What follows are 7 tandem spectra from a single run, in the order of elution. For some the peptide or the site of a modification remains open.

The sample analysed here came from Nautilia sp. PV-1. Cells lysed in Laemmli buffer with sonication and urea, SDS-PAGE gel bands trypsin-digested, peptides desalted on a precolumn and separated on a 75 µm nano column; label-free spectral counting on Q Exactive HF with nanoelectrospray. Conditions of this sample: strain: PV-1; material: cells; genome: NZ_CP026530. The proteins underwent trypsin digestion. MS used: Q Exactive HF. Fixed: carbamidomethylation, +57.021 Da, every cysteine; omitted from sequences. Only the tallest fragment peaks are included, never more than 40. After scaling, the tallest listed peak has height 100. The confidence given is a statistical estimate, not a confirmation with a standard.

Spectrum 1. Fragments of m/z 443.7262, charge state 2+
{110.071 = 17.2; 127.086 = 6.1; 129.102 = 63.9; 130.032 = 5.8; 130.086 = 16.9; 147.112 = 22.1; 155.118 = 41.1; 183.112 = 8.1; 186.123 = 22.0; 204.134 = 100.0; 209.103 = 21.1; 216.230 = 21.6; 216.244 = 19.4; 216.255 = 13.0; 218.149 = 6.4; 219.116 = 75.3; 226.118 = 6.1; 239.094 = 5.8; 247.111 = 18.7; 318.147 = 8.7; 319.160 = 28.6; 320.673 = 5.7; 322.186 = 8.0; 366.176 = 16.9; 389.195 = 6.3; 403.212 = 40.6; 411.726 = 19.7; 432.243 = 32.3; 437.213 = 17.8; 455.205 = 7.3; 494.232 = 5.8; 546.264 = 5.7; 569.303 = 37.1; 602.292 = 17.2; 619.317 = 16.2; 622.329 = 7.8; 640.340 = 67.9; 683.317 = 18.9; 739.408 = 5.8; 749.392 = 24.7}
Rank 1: M(+15.99)VAHLN(+0.98)GK (secure, 99%)
Molecular formula: C37H63N11O12S | Calculated mass: 885.4378 Da | Error: +0.0 ppm | Cleavages seen: 7 of 7 | Residues whose order the peaks leave open: none
Annotated peaks: 147.112 -> y1; 204.134 -> y2; 319.160 -> y3; 432.243 -> y4; 569.303 -> y5; 640.340 -> y6; 320.673 -> y6++; 739.408 -> y7; 247.111 -> b2; 318.147 -> b3; 455.205 -> b4; 683.317 -> b6; 129.102 -> y1-H2O; 130.086 -> y1-NH3; 186.123 -> y2-H2O; 183.112 -> b2-CH4SO; 619.317 -> b6-CH4SO; 219.116 -> a2; 411.726 -> precursor-CH4SO++; 209.103 -> internal-AH; 322.186 -> internal-AHL; 366.176 -> internal-HLN(+0.98); 437.213 -> internal-AHLN(+0.98); 110.071 -> imm(H)

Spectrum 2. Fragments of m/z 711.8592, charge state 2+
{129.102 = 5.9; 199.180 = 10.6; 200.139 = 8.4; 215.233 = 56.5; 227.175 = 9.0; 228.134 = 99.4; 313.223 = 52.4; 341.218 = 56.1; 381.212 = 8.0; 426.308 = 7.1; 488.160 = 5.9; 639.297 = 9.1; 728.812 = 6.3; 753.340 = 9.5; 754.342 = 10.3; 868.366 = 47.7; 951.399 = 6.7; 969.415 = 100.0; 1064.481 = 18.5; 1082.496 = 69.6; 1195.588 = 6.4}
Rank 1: GGLILTN(+0.98)NEEYAK (probable, 85%); alternatively GGLILTNN(+0.98)EEYAK (outside chance, 10%)
Molecular formula: C62H99N15O23 | Calculated mass: 1421.7038 Da | Error: +0.0 ppm | Cleavages seen: 7 of 12 | Residues whose order the peaks leave open: G1-L3, Y11-K13
Annotated peaks, taking the likeliest candidate: 381.212 -> y3; 639.297 -> y5; 753.340 -> y6; 868.366 -> y7; 969.415 -> y8; 1082.496 -> y9; 1195.588 -> y10; 228.134 -> b3; 341.218 -> b4; 129.102 -> y1-H2O; 951.399 -> y8-H2O; 1064.481 -> y9-H2O; 200.139 -> a3; 313.223 -> a4; 199.180 -> internal-LI-CO; 227.175 -> internal-LI; 488.160 -> internal-N(+0.98)NEE

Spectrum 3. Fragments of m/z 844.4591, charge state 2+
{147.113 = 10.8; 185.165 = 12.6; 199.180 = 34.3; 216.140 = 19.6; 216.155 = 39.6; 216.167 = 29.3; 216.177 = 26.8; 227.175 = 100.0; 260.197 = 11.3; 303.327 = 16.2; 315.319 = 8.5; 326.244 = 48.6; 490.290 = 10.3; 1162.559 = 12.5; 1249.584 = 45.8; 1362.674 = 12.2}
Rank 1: no confident match

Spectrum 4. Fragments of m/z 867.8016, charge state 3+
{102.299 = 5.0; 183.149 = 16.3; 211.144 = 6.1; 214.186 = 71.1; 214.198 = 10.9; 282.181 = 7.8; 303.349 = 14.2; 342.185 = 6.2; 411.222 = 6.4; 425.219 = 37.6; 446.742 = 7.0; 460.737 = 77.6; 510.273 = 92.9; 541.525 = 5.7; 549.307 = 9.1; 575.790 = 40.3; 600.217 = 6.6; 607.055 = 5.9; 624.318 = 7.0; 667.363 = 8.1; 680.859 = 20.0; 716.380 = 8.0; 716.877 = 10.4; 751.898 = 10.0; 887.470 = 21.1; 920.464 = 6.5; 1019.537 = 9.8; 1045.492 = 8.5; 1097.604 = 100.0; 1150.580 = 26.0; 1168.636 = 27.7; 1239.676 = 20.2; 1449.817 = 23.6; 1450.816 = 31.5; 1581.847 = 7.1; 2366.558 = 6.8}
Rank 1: RLENAGAHAVMPLAAPIGSGLGVQNR as its M+2 isotope (probable, 90%)
Molecular formula: C111H187N37O33S | Calculated mass: 2598.3813 Da | Cleavages seen: 9 of 25 | Residues whose order the peaks leave open: R1-H8, P16-I17, G18-R26
Annotated peaks: 887.470 -> y9; 1097.604 -> y11; 549.307 -> y11++; 1168.636 -> y12; 1239.676 -> y13; 1449.817 -> y15; 425.219 -> b8++; 920.464 -> b9; 460.737 -> b9++; 1019.537 -> b10; 510.273 -> b10++; 1150.580 -> b11; 575.790 -> b11++; 624.318 -> b12++; 680.859 -> b13++; 716.380 -> b14++; 751.898 -> b15++; 183.149 -> internal-PL-CO; 211.144 -> internal-PL; 282.181 -> internal-PLA; 342.185 -> internal-MPL; 716.877 -> b14++ iso1; 1450.816 -> y15 iso1

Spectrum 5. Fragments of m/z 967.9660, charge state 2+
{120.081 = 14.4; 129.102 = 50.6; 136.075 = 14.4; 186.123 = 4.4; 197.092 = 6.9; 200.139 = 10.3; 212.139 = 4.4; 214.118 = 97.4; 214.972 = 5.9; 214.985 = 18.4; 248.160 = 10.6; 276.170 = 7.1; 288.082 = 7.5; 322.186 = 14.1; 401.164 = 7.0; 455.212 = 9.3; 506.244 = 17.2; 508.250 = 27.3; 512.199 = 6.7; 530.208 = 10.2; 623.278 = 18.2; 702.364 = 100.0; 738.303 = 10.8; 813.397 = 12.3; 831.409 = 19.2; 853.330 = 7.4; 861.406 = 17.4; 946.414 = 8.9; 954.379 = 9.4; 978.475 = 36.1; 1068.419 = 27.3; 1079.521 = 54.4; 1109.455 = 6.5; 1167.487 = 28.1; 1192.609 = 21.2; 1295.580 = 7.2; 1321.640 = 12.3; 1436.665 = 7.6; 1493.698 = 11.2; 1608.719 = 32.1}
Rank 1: VNIN(+0.98)GDELTFEPVEETK (probable, 90%)
Molecular formula: C84H131N19O33 | Calculated mass: 1933.9157 Da | Error: +0.9 ppm | Cleavages seen: 12 of 16 | Residues whose order the peaks leave open: V1-N2, P12-V13, T16-K17
Annotated peaks: 248.160 -> y2; 506.244 -> y4; 702.364 -> y6; 831.409 -> y7; 978.475 -> y8; 1079.521 -> y9; 1192.609 -> y10; 1321.640 -> y11; 1436.665 -> y12; 1493.698 -> y13; 1608.719 -> y14; 861.406 -> y15++; 214.118 -> b2; 129.102 -> y1-H2O; 813.397 -> y7-H2O; 197.092 -> b2-NH3; 186.123 -> a2; 288.082 -> internal-N(+0.98)GD; 401.164 -> internal-IN(+0.98)GD; 455.212 -> internal-EPVE; 120.081 -> imm(F)

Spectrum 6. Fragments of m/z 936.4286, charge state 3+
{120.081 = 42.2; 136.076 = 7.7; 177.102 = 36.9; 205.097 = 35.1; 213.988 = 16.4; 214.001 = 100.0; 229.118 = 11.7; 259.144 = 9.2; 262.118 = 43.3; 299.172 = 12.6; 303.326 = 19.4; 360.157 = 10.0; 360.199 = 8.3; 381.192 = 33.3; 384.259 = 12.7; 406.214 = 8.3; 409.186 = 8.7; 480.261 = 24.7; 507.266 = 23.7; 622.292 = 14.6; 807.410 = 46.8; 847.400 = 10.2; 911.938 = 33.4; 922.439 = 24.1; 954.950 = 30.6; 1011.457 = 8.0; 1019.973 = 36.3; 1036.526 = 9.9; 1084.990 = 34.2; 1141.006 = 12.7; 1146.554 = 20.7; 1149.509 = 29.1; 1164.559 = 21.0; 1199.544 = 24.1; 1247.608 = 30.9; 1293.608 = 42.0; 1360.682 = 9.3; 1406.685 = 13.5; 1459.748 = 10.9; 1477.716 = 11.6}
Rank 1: GFGFVEMESGADTAIEELDGKDFQGR as its M+2 isotope (secure, 99%)
Molecular formula: C121H181N31O44S | Calculated mass: 2804.2599 Da | Cleavages seen: 16 of 25 | Residues whose order the peaks leave open: G1-F2, M7-E8, S9-A11, D12-T13, E17-L18, G20-K21, Q24-R26
Annotated peaks: 360.199 -> y3; 507.266 -> y4; 622.292 -> y5; 807.410 -> y7; 922.439 -> y8; 1164.559 -> y10; 1293.608 -> y11; 1406.685 -> y12; 1477.716 -> y13; 847.400 -> y15++; 954.950 -> y18++; 1084.990 -> y20++; 1149.509 -> y21++; 205.097 -> b2; 262.118 -> b3; 409.186 -> b4; 1146.554 -> y10-H2O; 1141.006 -> b22-H2O++; 177.102 -> a2; 381.192 -> a4; 229.118 -> internal-VE; 360.157 -> internal-VEM; 120.081 -> imm(F)

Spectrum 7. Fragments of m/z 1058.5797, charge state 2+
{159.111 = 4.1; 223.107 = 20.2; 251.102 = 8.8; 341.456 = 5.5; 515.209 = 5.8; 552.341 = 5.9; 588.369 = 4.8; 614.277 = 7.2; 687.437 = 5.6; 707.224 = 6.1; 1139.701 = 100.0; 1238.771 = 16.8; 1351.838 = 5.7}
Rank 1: SYIDN(+0.98)GNLVPLEIVINTIK (favoured, 75%); alternatively SYIDNGN(+0.98)LVPLEIVINTIK (outside chance, 15%)
Annotated peaks, taking the likeliest candidate: 588.369 -> y5; 687.437 -> y6; 1139.701 -> y10; 1238.771 -> y11; 251.102 -> b2; 223.107 -> a2; 552.341 -> internal-PLEIV